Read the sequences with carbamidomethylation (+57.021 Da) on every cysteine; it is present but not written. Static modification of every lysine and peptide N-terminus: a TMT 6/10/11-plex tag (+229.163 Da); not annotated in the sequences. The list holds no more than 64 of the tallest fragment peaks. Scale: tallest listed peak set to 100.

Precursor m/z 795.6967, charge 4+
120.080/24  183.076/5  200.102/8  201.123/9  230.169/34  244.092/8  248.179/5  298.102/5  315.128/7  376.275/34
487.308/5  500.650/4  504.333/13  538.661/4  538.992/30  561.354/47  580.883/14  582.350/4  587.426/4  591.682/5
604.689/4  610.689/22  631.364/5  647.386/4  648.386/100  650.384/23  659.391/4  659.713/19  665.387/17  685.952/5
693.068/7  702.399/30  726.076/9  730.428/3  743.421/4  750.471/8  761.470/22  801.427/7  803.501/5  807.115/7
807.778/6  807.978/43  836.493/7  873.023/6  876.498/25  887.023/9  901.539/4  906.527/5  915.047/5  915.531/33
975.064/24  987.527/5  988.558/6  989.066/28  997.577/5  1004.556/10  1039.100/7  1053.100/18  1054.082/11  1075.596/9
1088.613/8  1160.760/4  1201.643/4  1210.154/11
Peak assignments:
- 376.275: y(1) +K
- 504.333: y(2) +Q
- 561.354: y(3) +G
- 648.386: y(4) +S
- 761.470: y(5) +I
- 876.498: y(6) +D
- 1004.556: y(7) +Q
- 1075.596: y(8) +A
- 587.426: b(1) +K
- 803.501: b(3) +SE
- 1160.760: b(4) +K
- 580.883: b(4) 2+
- 685.952: b(6) 2+ +PL
- 750.471: b(7) 2+ +E
- 500.650: b(7) 3+
- 807.978: b(8) 2+ +N[Deamidated]
- 538.992: b(8) 3+
- 836.493: b(9) 2+ +G
- 887.023: b(10) 2+ +T
- 591.682: b(10) 3+
- 915.531: b(11) 2+ +G
- 610.689: b(11) 3+
- 989.066: b(12) 2+ +F
- 659.713: b(12) 3+
- 1053.100: b(13) 2+ +Q
- 702.399: b(13) 3+
- 1088.613: b(14) 2+ +A
- 726.076: b(14) 3+
- 1210.154: b(16) 2+ +QD
- 487.308: y(2)-NH3
- 631.364: y(4)-NH3
- 987.527: y(7)-NH3
- 906.527: b(11)-H2O 2+
- 1201.643: b(16)-NH3 2+
- 200.102: int(QA)
- 201.123: int(IS)
- 244.092: int(QD)
- 315.128: int(AQD)
- 120.080: imm. F
- 230.169: cleaved tag
Peptide call: KSEKPLEN[Deamidated]GTGFQAQDISGQK
Conf.: very strong
Mods: deamidation on N8
Precursor mass error: -2.1 ppm
Intensity explained: 80%
Cleavages seen: 18 of 20
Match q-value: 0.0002
Organism: Homo sapiens
Measured neutral mass: 3178.758 Da

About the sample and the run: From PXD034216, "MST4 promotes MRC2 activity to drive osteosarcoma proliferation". The sample was obtained from Homo sapiens. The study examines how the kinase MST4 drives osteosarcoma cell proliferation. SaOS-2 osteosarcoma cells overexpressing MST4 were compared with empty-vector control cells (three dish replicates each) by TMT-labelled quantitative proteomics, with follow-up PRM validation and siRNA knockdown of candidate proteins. Sample conditions: strain: SaOS-2; material: osteosarcoma cells; tmt mix: MST4 overexpression and empty vector control, three replicates each. Protease used: trypsin. The fragmentation method was HCD, and the measurements were made on Orbitrap Fusion.